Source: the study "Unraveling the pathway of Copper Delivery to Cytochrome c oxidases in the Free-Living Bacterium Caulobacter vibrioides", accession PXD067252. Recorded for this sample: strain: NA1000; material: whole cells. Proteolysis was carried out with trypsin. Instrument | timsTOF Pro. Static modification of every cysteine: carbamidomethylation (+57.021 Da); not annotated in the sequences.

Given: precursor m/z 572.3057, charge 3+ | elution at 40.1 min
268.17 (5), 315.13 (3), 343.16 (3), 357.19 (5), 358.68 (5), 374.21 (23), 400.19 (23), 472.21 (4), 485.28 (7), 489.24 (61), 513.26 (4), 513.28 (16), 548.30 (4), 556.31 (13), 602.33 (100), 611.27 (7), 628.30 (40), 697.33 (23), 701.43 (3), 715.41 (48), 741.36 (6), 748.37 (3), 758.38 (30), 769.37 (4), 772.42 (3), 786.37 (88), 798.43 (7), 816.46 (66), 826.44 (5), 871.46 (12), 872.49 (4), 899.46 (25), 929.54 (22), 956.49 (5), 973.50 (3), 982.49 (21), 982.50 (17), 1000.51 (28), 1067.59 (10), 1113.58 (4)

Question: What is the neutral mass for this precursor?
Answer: By the relation M = (m/z − 1.00728) × 3, M is 1713.895 Da.

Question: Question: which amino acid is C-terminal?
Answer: Arginine, i.e. R.

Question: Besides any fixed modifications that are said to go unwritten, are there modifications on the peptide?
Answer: No modifications to list.

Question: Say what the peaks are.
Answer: 374.21 = y3 | 489.24 = y4 | 602.33 = y5 | 715.41 = y6 | 816.46 = y7 | 929.54 = y8 | 400.19 = b4 | 513.28 = b5 | 628.30 = b6 | 786.37 = b8 | 899.46 = b9 | 1000.51 = b10 | 1113.58 = b11 | 357.19 = y3-NH3 | 472.21 = y4-NH3 | 611.27 = b6-NH3 | 697.33 = b7-H2O | 982.49 = b10-H2O | 548.30 = b11-H2O^2+ | 485.28 = a5 | 758.38 = a8 | 871.46 = a9

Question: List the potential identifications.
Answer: RDAGLDSALTLLDAQR
How sure: 0.99
Runners-up: none in contention

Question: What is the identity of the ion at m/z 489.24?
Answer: The ion at m/z 489.24 is y4, corresponding to the last 4 residues (DAQR), charge 1+.

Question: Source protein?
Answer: Outer membrane efflux protein (CCNA_00849, A0A0H3C7Y7), residues 418 to 433.

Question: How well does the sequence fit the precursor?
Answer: With a calculated m/z of 572.3076, the error comes to -3.3 ppm.